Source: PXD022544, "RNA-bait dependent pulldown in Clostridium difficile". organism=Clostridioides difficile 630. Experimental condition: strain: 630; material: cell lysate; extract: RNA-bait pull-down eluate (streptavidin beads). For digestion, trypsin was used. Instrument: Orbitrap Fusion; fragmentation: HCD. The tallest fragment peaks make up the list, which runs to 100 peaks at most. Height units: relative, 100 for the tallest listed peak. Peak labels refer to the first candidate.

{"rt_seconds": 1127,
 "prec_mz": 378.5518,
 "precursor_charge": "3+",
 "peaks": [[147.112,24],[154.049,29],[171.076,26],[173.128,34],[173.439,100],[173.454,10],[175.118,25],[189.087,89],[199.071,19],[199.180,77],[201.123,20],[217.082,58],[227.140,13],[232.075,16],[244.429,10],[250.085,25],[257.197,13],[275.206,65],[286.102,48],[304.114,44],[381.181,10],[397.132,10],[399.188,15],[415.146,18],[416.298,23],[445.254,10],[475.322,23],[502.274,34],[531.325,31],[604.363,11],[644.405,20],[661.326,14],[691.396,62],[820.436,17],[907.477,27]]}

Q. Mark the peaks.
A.
147.112 y1
199.180 a2
257.197 y2-H2O
275.206 y2
286.102 internal SES-H2O
304.114 internal SES
475.322 y4
604.363 y5
691.396 y6
820.436 y7
907.477 y8

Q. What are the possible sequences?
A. ILSESESIKK (confidence 99%)

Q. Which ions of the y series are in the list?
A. y1, y2, y4, y5, y6, y7 and y8.

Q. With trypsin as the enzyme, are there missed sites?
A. Yes; the enzyme missed 1, after K9.

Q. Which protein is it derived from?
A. Conjugative transposon protein Tn1549-like, CTn2-Orf17 (CD630_04220, Q188L3), residues 256 to 265.

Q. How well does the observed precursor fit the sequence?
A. The expected m/z is 378.5519, making the error -0.3 ppm.